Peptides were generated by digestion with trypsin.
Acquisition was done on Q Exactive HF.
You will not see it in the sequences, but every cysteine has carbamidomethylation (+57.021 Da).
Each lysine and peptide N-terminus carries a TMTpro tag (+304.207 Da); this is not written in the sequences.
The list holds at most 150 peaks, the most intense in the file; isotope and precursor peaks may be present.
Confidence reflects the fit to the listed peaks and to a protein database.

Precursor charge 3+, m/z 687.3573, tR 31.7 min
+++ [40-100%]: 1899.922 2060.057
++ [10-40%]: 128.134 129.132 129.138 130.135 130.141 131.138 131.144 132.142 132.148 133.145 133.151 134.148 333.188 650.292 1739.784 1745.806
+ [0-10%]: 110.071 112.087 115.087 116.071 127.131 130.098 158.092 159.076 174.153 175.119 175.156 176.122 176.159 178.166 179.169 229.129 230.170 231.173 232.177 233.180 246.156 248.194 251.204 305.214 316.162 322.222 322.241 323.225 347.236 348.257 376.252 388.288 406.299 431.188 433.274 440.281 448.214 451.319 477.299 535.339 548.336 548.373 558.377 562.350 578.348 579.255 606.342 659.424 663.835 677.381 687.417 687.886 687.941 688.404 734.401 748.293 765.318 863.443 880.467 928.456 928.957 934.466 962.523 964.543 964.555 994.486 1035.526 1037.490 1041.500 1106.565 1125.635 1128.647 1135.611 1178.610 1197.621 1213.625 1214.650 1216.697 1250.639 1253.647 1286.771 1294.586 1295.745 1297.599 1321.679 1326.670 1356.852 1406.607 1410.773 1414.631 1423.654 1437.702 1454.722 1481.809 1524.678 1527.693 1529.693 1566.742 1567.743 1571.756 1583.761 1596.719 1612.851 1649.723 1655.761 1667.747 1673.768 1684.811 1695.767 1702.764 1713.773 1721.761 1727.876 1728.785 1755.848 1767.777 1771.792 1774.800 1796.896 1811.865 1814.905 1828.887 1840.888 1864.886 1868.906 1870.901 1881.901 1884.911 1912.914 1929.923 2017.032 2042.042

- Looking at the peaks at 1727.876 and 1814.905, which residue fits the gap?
  The two peaks differ by 87.029; this matches serine (S), residue mass 87.032.

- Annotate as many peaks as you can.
  175.119	y1 +R
246.156	y2 +A
333.188	y3 +S
448.214	y4 +D
579.255	y5 +M
650.292	y6 +A
765.318	y7 +D
1197.621	y8 +K
1326.670	y9 +E
663.835	y9 2+
1454.722	y10 +Q
1583.761	y11 +E
1684.811	y12 +T
376.252	b1 +A
477.299	b2 +T
606.342	b3 +E
734.401	b4 +Q
863.443	b5 +E
1295.745	b6 +K
1410.773	b7 +D
1481.809	b8 +A
1612.851	b9 +M
1727.876	b10 +D
1814.905	b11 +S
158.092	y1-NH3
229.129	y2-NH3
316.162	y3-NH3
431.188	y4-NH3
748.293	y7-NH3
1437.702	y10-NH3
1566.742	y11-NH3
1796.896	b11-H2O
1868.906	b12-NH3
934.466	b12-H2O 2+
348.257	a1
578.348	a3
2060.057	prec
677.381	EKD internal
112.087	immonium R-NH3
305.214	cleaved tag
127.131	reporter ion
128.134	reporter ion
129.132	reporter ion
129.138	reporter ion
130.135	reporter ion
130.141	reporter ion
131.138	reporter ion
131.144	reporter ion
132.142	reporter ion
132.148	reporter ion
133.145	reporter ion
133.151	reporter ion
134.148	reporter ion
176.122	y1 isotope

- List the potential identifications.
  ATEQEKDAMDSAR
P(correct): 0.99

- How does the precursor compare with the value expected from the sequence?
  Taking 687.3573 as the calculated m/z, the error equals 0.0 ppm.

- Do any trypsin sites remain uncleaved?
  Yes; the enzyme missed 1, after K6.

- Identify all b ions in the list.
  b1, b2, b3, b4, b5, b6, b7, b8, b9, b10 and b11.

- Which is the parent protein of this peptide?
  Ecm29 proteasome adaptor and scaffold (Ecpas, A0A8I6A123), residues 1358 to 1370.